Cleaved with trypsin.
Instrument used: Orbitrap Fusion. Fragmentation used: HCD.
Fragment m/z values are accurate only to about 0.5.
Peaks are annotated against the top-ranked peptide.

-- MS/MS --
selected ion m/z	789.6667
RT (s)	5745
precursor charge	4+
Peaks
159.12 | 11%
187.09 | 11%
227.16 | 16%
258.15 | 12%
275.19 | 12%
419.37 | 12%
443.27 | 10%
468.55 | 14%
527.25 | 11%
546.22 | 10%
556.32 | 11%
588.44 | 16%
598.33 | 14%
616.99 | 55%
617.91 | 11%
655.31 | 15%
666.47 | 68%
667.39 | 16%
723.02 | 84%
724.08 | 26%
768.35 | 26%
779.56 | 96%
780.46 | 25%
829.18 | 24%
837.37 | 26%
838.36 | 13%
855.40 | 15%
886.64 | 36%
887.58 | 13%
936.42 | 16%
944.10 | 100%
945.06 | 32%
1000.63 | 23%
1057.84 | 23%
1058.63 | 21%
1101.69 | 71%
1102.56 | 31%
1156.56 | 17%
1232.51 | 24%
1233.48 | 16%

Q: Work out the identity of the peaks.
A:
mz,ion
275.19,y2 +QK
588.44,y10^2
1232.51,y11 +G
616.99,y11^2
666.47,y12^2 +V
723.02,y13^2 +L
779.56,y14^2 +I
829.18,y15^2 +V
886.64,y16^2 +D
944.10,y17^2 +D
1000.63,y18^2 +I
1057.84,y19^2 +D
1101.69,y20^2 +S
527.25,b5
598.33,b6 +A
655.31,b7 +G
768.35,b8 +L
855.40,b9 +S
1156.56,b12 +VSD
258.15,y2-NH3
837.37,b9-H2O
936.42,b10-H2O
838.36,b9-H2O iso1
1233.48,y11 iso1

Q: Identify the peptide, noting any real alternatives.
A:
- VALQDAGLSVSDIDDVILVGGQTRMPMVQK	0.99

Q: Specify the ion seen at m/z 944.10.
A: The signal at m/z 944.10 corresponds to y17^2, namely the last 17 residues (DDVILVGGQTRMPMVQK), charge 2+.

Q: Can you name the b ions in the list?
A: b5, b6, b7, b8, b9 and b12.

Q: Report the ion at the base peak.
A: Identity of m/z 944.10: y17^2 - the last 17 residues (DDVILVGGQTRMPMVQK), charge 2+.